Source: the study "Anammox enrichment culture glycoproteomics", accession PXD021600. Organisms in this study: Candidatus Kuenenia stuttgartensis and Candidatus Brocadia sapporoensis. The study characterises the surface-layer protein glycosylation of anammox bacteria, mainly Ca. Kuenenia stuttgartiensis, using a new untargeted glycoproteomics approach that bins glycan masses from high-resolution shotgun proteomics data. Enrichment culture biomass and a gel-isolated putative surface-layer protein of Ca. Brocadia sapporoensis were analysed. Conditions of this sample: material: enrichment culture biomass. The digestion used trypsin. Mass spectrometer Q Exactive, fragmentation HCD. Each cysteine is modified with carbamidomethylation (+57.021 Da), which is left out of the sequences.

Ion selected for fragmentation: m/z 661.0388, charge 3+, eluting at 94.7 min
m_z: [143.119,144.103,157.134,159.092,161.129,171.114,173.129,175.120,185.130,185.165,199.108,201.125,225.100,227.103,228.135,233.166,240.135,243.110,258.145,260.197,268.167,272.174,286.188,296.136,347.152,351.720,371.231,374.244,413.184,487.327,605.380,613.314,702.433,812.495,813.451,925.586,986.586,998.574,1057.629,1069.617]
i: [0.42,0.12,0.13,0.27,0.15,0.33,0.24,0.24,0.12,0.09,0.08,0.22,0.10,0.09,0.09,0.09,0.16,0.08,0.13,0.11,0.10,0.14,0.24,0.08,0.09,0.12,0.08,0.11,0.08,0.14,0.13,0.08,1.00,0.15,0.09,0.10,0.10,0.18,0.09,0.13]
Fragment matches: no assignments
Sequences that fit: unknown
Neutral mass: 1980.095 Da